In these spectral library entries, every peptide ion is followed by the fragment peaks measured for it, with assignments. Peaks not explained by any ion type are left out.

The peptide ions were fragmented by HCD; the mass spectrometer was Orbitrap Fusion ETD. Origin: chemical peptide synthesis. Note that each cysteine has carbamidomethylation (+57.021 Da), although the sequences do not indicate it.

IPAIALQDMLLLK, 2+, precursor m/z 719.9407
> 129.103 | 36.2 [y1-H2O]
> 130.086 | 13.1 [y1-NH3]
> 141.102 | 8.5 [internal PA-CO]
> 147.113 | 28.6 [y1]
> 169.097 | 42.0 [internal PA]
> 183.149 | 26.1 [a2]
> 211.144 | 27.9 [b2]
> 242.186 | 4.6 [y2-H2O]
> 254.186 | 3.8 [a3]
> 260.196 | 20.1 [y2]
> 282.181 | 84.1 [b3]
> 353.218 | 40.6 [internal PAIA]
> 367.272 | 26.9 [a4]
> 373.283 | 14.3 [y3]
> 395.264 | 15.0 [b4]
> 466.303 | 24.8 [b5]
> 617.405 | 7.1 [y5]
> 663.397 | 100.0 [y12 2+]
> 732.425 | 8.8 [y6]
> 822.476 | 5.7 [b8]
> 860.484 | 30.0 [y7]
> 953.506 | 15.2 [b9]
> 973.576 | 44.9 [y8]
> 1044.612 | 93.3 [y9]
> 1066.595 | 15.3 [b10]
> 1157.693 | 33.7 [y10]
> 1228.743 | 34.7 [y11]
> 1325.773 | 11.7 [y12]
> 1326.797 | 8.6 [y12 M+1]
Confidence in the match: 99%

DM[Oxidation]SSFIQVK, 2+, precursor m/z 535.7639
> 101.071 | 1.3 [imm(Q)]
> 120.081 | 5.3 [imm(F)]
> 129.102 | 10.6 [y1-H2O]
> 130.086 | 6.5 [y1-NH3]
> 147.113 | 19.0 [y1]
> 199.071 | 18.9 [b2-CH4SO]
> 242.150 | 4.3 [internal IQ]
> 246.181 | 16.4 [y2]
> 263.069 | 42.7 [b2]
> 286.105 | 4.3 [b3-CH4SO]
> 304.129 | 5.2 [internal SSF-H2O]
> 322.141 | 4.8 [internal SSF]
> 332.090 | 4.5 [b3-H2O]
> 350.102 | 7.4 [b3]
> 356.229 | 8.2 [y3-H2O]
> 357.213 | 8.6 [y3-NH3]
> 374.240 | 18.0 [y3]
> 389.221 | 4.4 [internal FIQ]
> 395.726 | 7.7 [y7-H2O 2+]
> 419.123 | 6.0 [b4-H2O]
> 435.222 | 4.3 [internal SSFI]
> 469.245 | 4.0 [y8-H2O 2+]
> 476.253 | 2.6 [internal SFIQ]
> 487.324 | 20.5 [y4]
> 503.764 | 20.5 [p-CH4SO 2+]
> 526.760 | 5.8 [p-H2O 2+]
> 566.194 | 4.4 [b5-H2O]
> 584.200 | 2.3 [b5]
> 634.393 | 21.8 [y5]
> 721.424 | 34.5 [y6]
> 790.446 | 12.1 [y7-H2O]
> 808.456 | 100.0 [y7]
Confidence in the match: 99%